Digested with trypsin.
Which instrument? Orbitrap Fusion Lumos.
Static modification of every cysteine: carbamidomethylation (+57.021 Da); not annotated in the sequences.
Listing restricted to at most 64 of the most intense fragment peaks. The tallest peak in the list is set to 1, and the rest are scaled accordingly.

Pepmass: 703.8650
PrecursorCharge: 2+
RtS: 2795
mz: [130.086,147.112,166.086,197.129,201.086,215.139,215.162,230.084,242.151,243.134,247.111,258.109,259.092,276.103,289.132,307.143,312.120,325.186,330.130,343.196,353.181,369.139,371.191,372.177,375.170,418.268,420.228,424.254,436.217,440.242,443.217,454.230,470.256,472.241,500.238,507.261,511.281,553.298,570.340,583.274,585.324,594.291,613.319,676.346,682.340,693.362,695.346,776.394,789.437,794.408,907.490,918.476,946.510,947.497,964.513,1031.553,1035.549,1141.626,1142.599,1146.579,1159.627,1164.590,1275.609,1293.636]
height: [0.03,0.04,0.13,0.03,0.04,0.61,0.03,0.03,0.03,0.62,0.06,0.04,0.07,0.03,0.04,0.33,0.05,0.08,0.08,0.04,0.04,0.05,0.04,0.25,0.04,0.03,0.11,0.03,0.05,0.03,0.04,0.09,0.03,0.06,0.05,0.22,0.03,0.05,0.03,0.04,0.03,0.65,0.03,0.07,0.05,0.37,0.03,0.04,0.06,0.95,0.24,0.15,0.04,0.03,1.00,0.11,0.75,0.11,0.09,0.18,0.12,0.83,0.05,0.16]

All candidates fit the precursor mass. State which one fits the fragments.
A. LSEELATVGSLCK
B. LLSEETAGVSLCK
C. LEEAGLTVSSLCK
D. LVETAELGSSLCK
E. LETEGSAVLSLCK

Answer: C (LEEAGLTVSSLCK).

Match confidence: confident
Fragment ions: 964.513 (y9) | 794.408 (y7) | 1164.590 (y11) | 1035.549 (y10) | 594.291 (y5) | 243.134 (b2) | 215.139 (a2) | 693.362 (y6) | 307.143 (y2) | 372.177 (b3) | 907.490 (y8) | 507.261 (y4) | 1146.579 (y11-H2O) | 1293.636 (y12) | 420.228 (y3) | 330.130 (int. EEA) | 259.092 (int. EE) | 472.241 (a5) | 312.120 (int. EEA-H2O) | 500.238 (b5) | 776.394 (y7-H2O) | 147.112 (y1) | 343.196 (int. AGLT) | 371.191 (int. EAGL) | 201.086 (int. EA) | 289.132 (y2-H2O) | 258.109 (int. EAG) | 443.217 (b4) | 946.510 (y9-H2O) | 585.324 (a6) | 130.086 (y1-NH3) | 613.319 (b6) | 242.151 (int. AGL) | 695.346 (p-NH3²⁺)